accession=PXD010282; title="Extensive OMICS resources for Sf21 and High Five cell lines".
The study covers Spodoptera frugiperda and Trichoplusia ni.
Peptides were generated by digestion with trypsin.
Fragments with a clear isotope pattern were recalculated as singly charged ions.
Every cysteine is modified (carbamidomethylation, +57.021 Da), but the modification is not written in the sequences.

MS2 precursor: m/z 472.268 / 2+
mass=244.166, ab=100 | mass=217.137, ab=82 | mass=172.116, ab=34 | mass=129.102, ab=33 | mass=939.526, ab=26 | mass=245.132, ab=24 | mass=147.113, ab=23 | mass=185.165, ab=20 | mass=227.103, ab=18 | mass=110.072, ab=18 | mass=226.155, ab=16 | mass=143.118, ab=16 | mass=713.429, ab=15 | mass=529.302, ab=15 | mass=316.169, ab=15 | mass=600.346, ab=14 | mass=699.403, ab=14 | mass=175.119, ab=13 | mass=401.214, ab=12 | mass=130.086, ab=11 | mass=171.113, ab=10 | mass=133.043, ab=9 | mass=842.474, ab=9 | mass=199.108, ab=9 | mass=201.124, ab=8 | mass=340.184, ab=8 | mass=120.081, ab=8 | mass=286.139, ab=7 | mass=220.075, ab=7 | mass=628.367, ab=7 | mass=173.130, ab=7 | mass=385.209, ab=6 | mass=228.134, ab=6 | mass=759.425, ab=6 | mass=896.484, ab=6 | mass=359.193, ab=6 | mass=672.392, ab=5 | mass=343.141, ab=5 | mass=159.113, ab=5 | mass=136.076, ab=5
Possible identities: {"MLAVGIDPK": "confident, 99%"}
PTMs: none | Calculated mass: 942.5208 Da | Intensity explained: 60% | Measured neutral mass: 942.521 Da | Peptide ends: one end was not made by the enzyme | Order not fixed by the main ion series: M1-L2, G5-I6
Matched peaks: 129.102 [y1-H2O]; 130.086 [y1-NH3]; 143.118 [internal AV-CO]; 147.113 [y1]; 171.113 [internal AV]; 217.137 [a2]; 226.155 [y2-H2O]; 228.134 [internal AVG]; 244.166 [y2]; 245.132 [b2]; 286.139 [internal GID]; 316.169 [b3]; 359.193 [y3]; 385.209 [internal VGID]; 529.302 [y5]; 628.367 [y6]; 699.403 [y7]